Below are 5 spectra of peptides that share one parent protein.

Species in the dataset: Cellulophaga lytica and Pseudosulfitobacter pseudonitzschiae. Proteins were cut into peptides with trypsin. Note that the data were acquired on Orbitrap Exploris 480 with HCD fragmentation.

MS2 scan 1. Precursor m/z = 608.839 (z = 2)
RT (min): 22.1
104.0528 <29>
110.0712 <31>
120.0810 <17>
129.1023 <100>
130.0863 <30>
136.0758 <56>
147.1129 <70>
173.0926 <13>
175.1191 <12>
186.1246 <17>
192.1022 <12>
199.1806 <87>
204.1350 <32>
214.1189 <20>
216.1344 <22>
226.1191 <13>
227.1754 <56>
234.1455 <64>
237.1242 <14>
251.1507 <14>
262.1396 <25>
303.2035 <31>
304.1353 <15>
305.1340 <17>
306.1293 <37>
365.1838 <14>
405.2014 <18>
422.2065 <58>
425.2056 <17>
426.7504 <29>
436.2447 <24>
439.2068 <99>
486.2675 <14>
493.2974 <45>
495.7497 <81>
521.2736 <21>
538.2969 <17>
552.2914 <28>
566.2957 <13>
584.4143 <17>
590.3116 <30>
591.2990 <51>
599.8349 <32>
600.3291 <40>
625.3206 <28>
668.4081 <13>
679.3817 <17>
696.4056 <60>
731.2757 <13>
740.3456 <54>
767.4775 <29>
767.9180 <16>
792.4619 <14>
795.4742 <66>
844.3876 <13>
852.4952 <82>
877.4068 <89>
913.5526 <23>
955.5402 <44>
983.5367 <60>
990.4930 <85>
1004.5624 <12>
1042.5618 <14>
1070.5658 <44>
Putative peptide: LIIHDSIYDK (0.90)
Peaks accounted for:
104.0528 <29> unassigned
110.0712 <31> imm. H
120.0810 <17> unassigned
129.1023 <100> y1-H2O+
130.0863 <30> y1-NH3+
136.0758 <56> imm. Y
147.1129 <70> y1+
173.0926 <13> unassigned
175.1191 <12> unassigned
186.1246 <17> unassigned
192.1022 <12> unassigned
199.1806 <87> a2+
204.1350 <32> unassigned
214.1189 <20> unassigned
216.1344 <22> unassigned
226.1191 <13> unassigned
227.1754 <56> b2+
234.1455 <64> unassigned
237.1242 <14> unassigned
251.1507 <14> IH internal
262.1396 <25> y2+
303.2035 <31> unassigned
304.1353 <15> unassigned
305.1340 <17> unassigned
306.1293 <37> unassigned
365.1838 <14> unassigned
405.2014 <18> unassigned
422.2065 <58> unassigned
425.2056 <17> y3+
426.7504 <29> unassigned
436.2447 <24> unassigned
439.2068 <99> y7++
486.2675 <14> unassigned
493.2974 <45> unassigned
495.7497 <81> y8++
521.2736 <21> unassigned
538.2969 <17> unassigned
552.2914 <28> y9++
566.2957 <13> unassigned
584.4143 <17> unassigned
590.3116 <30> unassigned
591.2990 <51> unassigned
599.8349 <32> precursor-H2O++
600.3291 <40> unassigned
625.3206 <28> y5+
668.4081 <13> unassigned
679.3817 <17> b6+
696.4056 <60> unassigned
731.2757 <13> unassigned
740.3456 <54> y6+
767.4775 <29> unassigned
767.9180 <16> unassigned
792.4619 <14> b7+
795.4742 <66> unassigned
844.3876 <13> unassigned
852.4952 <82> unassigned
877.4068 <89> y7+
913.5526 <23> unassigned
955.5402 <44> unassigned
983.5367 <60> unassigned
990.4930 <85> y8+
1004.5624 <12> unassigned
1042.5618 <14> a9+
1070.5658 <44> b9+

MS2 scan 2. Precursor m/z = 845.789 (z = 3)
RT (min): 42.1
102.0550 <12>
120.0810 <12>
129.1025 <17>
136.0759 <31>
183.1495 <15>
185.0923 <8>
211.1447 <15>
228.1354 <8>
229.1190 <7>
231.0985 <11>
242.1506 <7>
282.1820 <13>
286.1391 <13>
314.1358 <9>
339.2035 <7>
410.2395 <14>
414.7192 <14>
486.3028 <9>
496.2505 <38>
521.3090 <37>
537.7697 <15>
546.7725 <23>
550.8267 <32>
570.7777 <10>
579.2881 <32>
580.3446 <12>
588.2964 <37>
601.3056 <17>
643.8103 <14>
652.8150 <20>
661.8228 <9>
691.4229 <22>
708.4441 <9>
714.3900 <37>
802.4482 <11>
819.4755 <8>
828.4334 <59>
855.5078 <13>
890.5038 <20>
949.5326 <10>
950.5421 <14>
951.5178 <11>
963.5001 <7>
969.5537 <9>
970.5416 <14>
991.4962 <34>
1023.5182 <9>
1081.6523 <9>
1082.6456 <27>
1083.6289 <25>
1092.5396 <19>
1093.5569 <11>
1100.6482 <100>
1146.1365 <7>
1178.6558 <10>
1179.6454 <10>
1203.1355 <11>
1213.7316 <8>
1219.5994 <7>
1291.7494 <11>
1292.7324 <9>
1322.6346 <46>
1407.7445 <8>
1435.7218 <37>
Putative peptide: RQTNTINYTTELPLAQGIKFNL (0.99)
Peaks accounted for:
102.0550 <12> imm. E
120.0810 <12> imm. F
129.1025 <17> unassigned
136.0759 <31> imm. Y
183.1495 <15> LP-CO internal
185.0923 <8> unassigned
211.1447 <15> LP internal
228.1354 <8> y2-H2O+
229.1190 <7> y2-NH3+
231.0985 <11> TE internal
242.1506 <7> unassigned
282.1820 <13> PLA internal
286.1391 <13> unassigned
314.1358 <9> unassigned
339.2035 <7> unassigned
410.2395 <14> y7++
414.7192 <14> b7++
486.3028 <9> unassigned
496.2505 <38> b8++
521.3090 <37> y4+
537.7697 <15> b9-H2O++
546.7725 <23> b9++
550.8267 <32> y10++
570.7777 <10> unassigned
579.2881 <32> unassigned
580.3446 <12> PLAQGI internal
588.2964 <37> b10-H2O++
601.3056 <17> b5+
643.8103 <14> unassigned
652.8150 <20> b11-H2O++
661.8228 <9> b11++
691.4229 <22> unassigned
708.4441 <9> unassigned
714.3900 <37> b6+
802.4482 <11> y7-NH3+
819.4755 <8> y7+
828.4334 <59> b7+
855.5078 <13> unassigned
890.5038 <20> y8+
949.5326 <10> unassigned
950.5421 <14> unassigned
951.5178 <11> unassigned
963.5001 <7> a8+
969.5537 <9> unassigned
970.5416 <14> unassigned
991.4962 <34> b8+
1023.5182 <9> unassigned
1081.6523 <9> unassigned
1082.6456 <27> unassigned
1083.6289 <25> y10-NH3+
1092.5396 <19> b9+
1093.5569 <11> unassigned
1100.6482 <100> y10+
1146.1365 <7> unassigned
1178.6558 <10> unassigned
1179.6454 <10> unassigned
1203.1355 <11> unassigned
1213.7316 <8> y11+
1219.5994 <7> unassigned
1291.7494 <11> unassigned
1292.7324 <9> unassigned
1322.6346 <46> b11+
1407.7445 <8> unassigned
1435.7218 <37> b12+

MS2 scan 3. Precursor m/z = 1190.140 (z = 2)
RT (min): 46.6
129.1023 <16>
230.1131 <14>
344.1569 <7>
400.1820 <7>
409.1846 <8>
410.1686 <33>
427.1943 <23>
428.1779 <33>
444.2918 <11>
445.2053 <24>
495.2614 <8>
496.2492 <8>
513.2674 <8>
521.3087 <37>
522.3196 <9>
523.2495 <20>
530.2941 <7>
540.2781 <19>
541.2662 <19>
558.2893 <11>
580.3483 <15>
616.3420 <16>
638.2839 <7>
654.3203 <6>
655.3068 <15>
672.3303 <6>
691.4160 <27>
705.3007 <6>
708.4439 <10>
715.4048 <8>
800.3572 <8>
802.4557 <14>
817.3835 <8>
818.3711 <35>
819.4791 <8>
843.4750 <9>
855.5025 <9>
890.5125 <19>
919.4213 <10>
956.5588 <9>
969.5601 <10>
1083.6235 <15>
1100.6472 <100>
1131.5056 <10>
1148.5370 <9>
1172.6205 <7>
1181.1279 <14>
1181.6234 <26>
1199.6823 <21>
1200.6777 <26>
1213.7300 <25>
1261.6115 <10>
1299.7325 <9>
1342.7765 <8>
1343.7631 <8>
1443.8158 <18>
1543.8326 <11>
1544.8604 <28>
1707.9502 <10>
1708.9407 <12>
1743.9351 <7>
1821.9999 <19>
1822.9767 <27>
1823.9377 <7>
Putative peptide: QTNTINYTTELPLAQGIKFNL (0.99)
Peaks accounted for:
129.1023 <16> unassigned
230.1131 <14> b2+
344.1569 <7> b3+
400.1820 <7> unassigned
409.1846 <8> unassigned
410.1686 <33> unassigned
427.1943 <23> b4-H2O+
428.1779 <33> b4-NH3+
444.2918 <11> unassigned
445.2053 <24> b4+
495.2614 <8> unassigned
496.2492 <8> unassigned
513.2674 <8> unassigned
521.3087 <37> y4+
522.3196 <9> unassigned
523.2495 <20> unassigned
530.2941 <7> a5+
540.2781 <19> b5-H2O+
541.2662 <19> b5-NH3+
558.2893 <11> b5+
580.3483 <15> PLAQGI internal
616.3420 <16> unassigned
638.2839 <7> unassigned
654.3203 <6> b6-H2O+
655.3068 <15> b6-NH3+
672.3303 <6> b6+
691.4160 <27> y6+
705.3007 <6> unassigned
708.4439 <10> unassigned
715.4048 <8> unassigned
800.3572 <8> unassigned
802.4557 <14> y7-NH3+
817.3835 <8> b7-H2O+
818.3711 <35> b7-NH3+
819.4791 <8> y7+
843.4750 <9> unassigned
855.5025 <9> unassigned
890.5125 <19> y8+
919.4213 <10> b8-NH3+
956.5588 <9> unassigned
969.5601 <10> unassigned
1083.6235 <15> y10-NH3+
1100.6472 <100> y10+
1131.5056 <10> unassigned
1148.5370 <9> b10-H2O+
1172.6205 <7> unassigned
1181.1279 <14> precursor-H2O++
1181.6234 <26> precursor-NH3++
1199.6823 <21> unassigned
1200.6777 <26> unassigned
1213.7300 <25> y11+
1261.6115 <10> b11-H2O+
1299.7325 <9> unassigned
1342.7765 <8> y12+
1343.7631 <8> unassigned
1443.8158 <18> y13+
1543.8326 <11> unassigned
1544.8604 <28> y14+
1707.9502 <10> y15+
1708.9407 <12> y15+ iso1
1743.9351 <7> unassigned
1821.9999 <19> unassigned
1822.9767 <27> unassigned
1823.9377 <7> unassigned

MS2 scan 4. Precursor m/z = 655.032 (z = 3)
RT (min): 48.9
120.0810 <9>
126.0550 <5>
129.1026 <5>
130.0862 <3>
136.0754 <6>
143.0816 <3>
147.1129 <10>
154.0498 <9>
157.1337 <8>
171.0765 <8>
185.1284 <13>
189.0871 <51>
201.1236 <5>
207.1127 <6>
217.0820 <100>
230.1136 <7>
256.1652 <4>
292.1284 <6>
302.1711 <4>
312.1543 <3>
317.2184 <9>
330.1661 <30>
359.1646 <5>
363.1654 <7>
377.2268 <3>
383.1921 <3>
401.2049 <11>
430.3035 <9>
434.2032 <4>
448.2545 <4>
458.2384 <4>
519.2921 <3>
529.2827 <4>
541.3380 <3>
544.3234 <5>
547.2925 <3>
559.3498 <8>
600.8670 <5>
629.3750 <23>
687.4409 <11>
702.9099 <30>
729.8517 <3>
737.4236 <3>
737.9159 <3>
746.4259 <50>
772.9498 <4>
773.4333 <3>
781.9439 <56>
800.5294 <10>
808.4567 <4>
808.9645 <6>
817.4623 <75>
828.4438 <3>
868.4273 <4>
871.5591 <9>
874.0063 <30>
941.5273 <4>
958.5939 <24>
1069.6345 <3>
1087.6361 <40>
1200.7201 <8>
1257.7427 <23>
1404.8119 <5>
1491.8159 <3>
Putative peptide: SEIAASFGIESALKELGLK (0.99)
Peaks accounted for:
120.0810 <9> imm. F
126.0550 <5> unassigned
129.1026 <5> y1-H2O+
130.0862 <3> y1-NH3+
136.0754 <6> unassigned
143.0816 <3> AA internal
147.1129 <10> y1+
154.0498 <9> unassigned
157.1337 <8> IA-CO internal
171.0765 <8> unassigned
185.1284 <13> IA internal
189.0871 <51> a2+
201.1236 <5> unassigned
207.1127 <6> unassigned
217.0820 <100> b2+
230.1136 <7> AAS internal
256.1652 <4> IAA internal
292.1284 <6> SFG internal
302.1711 <4> a3+
312.1543 <3> b3-H2O+
317.2184 <9> y3+
330.1661 <30> b3+
359.1646 <5> unassigned
363.1654 <7> ASFG internal
377.2268 <3> unassigned
383.1921 <3> b4-H2O+
401.2049 <11> b4+
430.3035 <9> y4+
434.2032 <4> unassigned
448.2545 <4> unassigned
458.2384 <4> unassigned
519.2921 <3> unassigned
529.2827 <4> unassigned
541.3380 <3> y5-H2O+
544.3234 <5> y10++
547.2925 <3> unassigned
559.3498 <8> y5+
600.8670 <5> y11++
629.3750 <23> y12++
687.4409 <11> y6+
702.9099 <30> y13++
729.8517 <3> unassigned
737.4236 <3> y14-H2O++
737.9159 <3> y14-NH3++
746.4259 <50> y14++
772.9498 <4> unassigned
773.4333 <3> y15-NH3++
781.9439 <56> y15++
800.5294 <10> y7+
808.4567 <4> y16-H2O++
808.9645 <6> y16-H2O++ iso1
817.4623 <75> y16++
828.4438 <3> unassigned
868.4273 <4> unassigned
871.5591 <9> y8+
874.0063 <30> y17++
941.5273 <4> unassigned
958.5939 <24> y9+
1069.6345 <3> y10-H2O+
1087.6361 <40> y10+
1200.7201 <8> y11+
1257.7427 <23> y12+
1404.8119 <5> y13+
1491.8159 <3> unassigned

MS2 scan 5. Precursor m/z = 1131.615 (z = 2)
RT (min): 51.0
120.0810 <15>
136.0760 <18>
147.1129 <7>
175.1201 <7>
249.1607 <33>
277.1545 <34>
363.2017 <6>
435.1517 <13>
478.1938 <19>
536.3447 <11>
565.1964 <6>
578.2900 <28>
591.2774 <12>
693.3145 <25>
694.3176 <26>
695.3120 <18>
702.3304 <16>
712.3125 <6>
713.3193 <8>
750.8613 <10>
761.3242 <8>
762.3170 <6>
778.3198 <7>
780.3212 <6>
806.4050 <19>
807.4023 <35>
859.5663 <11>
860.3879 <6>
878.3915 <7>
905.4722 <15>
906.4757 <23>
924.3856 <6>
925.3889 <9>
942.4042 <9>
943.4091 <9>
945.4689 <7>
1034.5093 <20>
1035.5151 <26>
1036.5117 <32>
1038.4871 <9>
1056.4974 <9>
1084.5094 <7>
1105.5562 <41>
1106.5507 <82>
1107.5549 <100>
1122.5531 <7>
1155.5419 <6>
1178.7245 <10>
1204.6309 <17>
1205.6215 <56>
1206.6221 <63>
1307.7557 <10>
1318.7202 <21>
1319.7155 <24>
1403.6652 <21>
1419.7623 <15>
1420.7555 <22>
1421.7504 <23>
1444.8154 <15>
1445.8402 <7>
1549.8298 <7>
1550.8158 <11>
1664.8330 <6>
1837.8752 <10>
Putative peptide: NSFEIVQHETFAPILYLLK (0.99)
Peaks accounted for:
120.0810 <15> imm. F
136.0760 <18> imm. Y
147.1129 <7> y1+
175.1201 <7> unassigned
249.1607 <33> unassigned
277.1545 <34> unassigned
363.2017 <6> unassigned
435.1517 <13> unassigned
478.1938 <19> b4+
536.3447 <11> y4+
565.1964 <6> unassigned
578.2900 <28> unassigned
591.2774 <12> b5+
693.3145 <25> unassigned
694.3176 <26> unassigned
695.3120 <18> unassigned
702.3304 <16> b12++
712.3125 <6> unassigned
713.3193 <8> unassigned
750.8613 <10> b13++
761.3242 <8> unassigned
762.3170 <6> unassigned
778.3198 <7> unassigned
780.3212 <6> unassigned
806.4050 <19> unassigned
807.4023 <35> b14++
859.5663 <11> y7+
860.3879 <6> unassigned
878.3915 <7> unassigned
905.4722 <15> unassigned
906.4757 <23> unassigned
924.3856 <6> unassigned
925.3889 <9> unassigned
942.4042 <9> unassigned
943.4091 <9> unassigned
945.4689 <7> b16++
1034.5093 <20> unassigned
1035.5151 <26> unassigned
1036.5117 <32> unassigned
1038.4871 <9> unassigned
1056.4974 <9> unassigned
1084.5094 <7> b9+
1105.5562 <41> unassigned
1106.5507 <82> unassigned
1107.5549 <100> unassigned
1122.5531 <7> unassigned
1155.5419 <6> unassigned
1178.7245 <10> y10+
1204.6309 <17> unassigned
1205.6215 <56> unassigned
1206.6221 <63> unassigned
1307.7557 <10> y11+
1318.7202 <21> unassigned
1319.7155 <24> unassigned
1403.6652 <21> b12+
1419.7623 <15> unassigned
1420.7555 <22> unassigned
1421.7504 <23> unassigned
1444.8154 <15> y12+
1445.8402 <7> unassigned
1549.8298 <7> unassigned
1550.8158 <11> unassigned
1664.8330 <6> unassigned
1837.8752 <10> unassigned

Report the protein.
aldehyde dehydrogenase (NAD(+)) (Celly_1128, F0RFK8, Cellulophaga lytica).

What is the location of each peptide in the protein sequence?
SEIAASFGIESALKELGLK (2-20), LIIHDSIYDK (309-318), NSFEIVQHETFAPILYLLK (395-413), RQTNTINYTTELPLAQGIKFNL (496-517), QTNTINYTTELPLAQGIKFNL (497-517).

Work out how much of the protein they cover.
70 of 517 amino acid residues (14%).